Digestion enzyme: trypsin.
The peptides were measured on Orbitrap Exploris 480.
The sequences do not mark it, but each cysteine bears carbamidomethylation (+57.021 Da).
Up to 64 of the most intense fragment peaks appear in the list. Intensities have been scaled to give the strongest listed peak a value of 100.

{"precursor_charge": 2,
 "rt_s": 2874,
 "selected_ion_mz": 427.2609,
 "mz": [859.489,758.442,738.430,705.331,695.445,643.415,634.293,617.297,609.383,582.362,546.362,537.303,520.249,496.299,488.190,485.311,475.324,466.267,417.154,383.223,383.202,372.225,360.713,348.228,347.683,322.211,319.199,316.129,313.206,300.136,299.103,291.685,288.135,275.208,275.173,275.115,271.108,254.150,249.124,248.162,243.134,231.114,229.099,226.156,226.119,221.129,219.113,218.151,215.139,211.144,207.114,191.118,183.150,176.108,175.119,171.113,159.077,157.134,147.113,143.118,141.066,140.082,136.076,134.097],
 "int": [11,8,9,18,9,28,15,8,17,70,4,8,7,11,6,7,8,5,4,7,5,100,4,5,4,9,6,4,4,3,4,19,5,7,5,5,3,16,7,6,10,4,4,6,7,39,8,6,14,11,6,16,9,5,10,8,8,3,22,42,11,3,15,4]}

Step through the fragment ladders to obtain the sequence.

Precursor: m/z 427.2609; charge: 2+; neutral mass: 852.507 Da.

Take water plus a proton (19.018) as the start and read the y series from the C-terminus:
y1 147.113: +128.095 = K
y2 218.151: +71.038 = A
y3 275.173: +57.022 = G
y4 372.225: +97.052 = P
y5 485.311: +113.086 = L/I
y6 582.362: +97.051 = P
y7 695.445: +113.083 = L/I
Subtract the last y ion from the whole peptide (MH+): 158.07 = a gap that may be A + S, or G + T (this step gives no order)

That gives (158.07 Da)LPLPGAK; these steps do not settle the rest. Each L may be isoleucine.

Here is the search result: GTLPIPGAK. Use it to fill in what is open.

158.07: GT, 158.069 by calculation
Peptide mass: 852.507 Da (calculated).

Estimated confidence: almost certain
Annotation: [(372.225, "y4"), (582.362, "y6"), (147.113, "y1"), (291.685, "y6^2"), (254.150, "b3-18"), (141.066, "b2-18"), (695.445, "y7"), (159.077, "b2"), (226.119, "PGA internal"), (485.311, "y5"), (218.151, "y2"), (275.173, "y3"), (348.228, "y7^2")]